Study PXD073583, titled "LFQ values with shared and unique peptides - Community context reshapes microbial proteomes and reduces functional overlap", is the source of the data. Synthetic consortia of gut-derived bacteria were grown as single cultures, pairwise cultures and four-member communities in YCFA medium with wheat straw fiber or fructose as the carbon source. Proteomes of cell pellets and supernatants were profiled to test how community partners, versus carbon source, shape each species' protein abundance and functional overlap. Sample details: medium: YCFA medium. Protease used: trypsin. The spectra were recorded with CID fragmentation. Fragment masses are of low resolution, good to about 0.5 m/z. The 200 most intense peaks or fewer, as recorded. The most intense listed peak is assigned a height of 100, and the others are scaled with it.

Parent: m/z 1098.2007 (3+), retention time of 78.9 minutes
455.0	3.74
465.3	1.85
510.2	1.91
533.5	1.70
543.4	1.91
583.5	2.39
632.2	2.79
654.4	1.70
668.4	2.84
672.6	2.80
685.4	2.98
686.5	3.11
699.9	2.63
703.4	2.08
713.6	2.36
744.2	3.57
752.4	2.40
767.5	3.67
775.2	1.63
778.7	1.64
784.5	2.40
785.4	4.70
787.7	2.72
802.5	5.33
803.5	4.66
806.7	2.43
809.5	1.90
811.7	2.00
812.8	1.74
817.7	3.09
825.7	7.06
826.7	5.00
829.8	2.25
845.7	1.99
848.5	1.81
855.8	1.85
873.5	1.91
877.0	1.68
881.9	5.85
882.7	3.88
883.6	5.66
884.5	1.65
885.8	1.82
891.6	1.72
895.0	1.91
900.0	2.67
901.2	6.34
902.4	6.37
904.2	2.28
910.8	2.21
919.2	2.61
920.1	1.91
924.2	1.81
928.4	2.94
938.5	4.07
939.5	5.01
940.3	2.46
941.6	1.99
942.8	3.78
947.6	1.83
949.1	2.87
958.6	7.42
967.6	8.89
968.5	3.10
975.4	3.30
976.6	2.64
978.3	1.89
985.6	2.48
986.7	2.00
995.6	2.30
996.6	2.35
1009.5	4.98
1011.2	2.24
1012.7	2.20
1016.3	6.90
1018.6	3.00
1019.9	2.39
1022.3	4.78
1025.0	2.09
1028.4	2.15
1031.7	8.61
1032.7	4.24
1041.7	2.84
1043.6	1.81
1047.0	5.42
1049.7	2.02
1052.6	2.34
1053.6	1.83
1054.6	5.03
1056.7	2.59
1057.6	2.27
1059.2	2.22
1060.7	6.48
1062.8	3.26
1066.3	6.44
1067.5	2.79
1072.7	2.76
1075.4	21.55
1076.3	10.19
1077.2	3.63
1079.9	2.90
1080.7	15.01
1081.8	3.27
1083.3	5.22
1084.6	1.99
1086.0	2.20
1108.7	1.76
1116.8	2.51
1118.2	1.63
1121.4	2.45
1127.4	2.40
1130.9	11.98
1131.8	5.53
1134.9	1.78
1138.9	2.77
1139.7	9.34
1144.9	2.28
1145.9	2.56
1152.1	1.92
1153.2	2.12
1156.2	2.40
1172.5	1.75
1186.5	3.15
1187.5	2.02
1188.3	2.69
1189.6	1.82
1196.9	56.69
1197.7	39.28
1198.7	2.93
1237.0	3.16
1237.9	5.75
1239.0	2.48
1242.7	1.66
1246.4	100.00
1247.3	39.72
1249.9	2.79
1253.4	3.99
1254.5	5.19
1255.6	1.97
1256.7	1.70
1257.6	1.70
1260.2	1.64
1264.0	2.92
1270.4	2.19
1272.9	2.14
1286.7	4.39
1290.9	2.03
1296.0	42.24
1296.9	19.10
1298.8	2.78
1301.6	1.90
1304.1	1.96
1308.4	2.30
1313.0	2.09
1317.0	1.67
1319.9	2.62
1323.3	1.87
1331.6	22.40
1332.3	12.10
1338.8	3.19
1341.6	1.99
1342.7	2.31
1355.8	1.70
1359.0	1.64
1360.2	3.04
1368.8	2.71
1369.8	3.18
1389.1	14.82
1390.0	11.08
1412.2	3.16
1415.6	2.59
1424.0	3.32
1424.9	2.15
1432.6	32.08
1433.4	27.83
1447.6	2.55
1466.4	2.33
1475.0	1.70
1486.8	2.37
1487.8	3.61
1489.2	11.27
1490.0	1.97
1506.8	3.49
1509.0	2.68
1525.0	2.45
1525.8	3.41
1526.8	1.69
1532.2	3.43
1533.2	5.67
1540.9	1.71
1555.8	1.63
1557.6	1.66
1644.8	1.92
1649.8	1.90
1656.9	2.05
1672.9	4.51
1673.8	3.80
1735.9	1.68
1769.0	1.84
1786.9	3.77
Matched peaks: 1049.7 (y9+) | 1486.8 (y13+) | 1075.4 (y19++) | 1196.9 (y21++) | 1296.0 (y23++) | 1331.6 (y24++) | 1389.1 (y25++) | 632.2 (b6+) | 703.4 (b7+) | 802.5 (b8+) | 1031.7 (y9-H2O+) | 1130.9 (y20-NH3++) | 1246.4 (y22++ or b23++) | 1432.6 (y26++ or b26++) | 1032.7 (y9-H2O+ isotope)
Best hit: NDSLSDAVVDQGTDIIYGQDHFTEELLGLK (very strong)
Elemental formula: C143H222N36O53 | Monoisotopic mass: 3291.5783 Da | Explained intensity: 32% | Protein: 23S rRNA (Uracil-5-)-methyltransferase RumA (SAMN02745229_03343, A0A1M6CH94) | Protein positions: 307-336 | Organism: Butyrivibrio fibrisolvens | Measured neutral mass: 3291.580 Da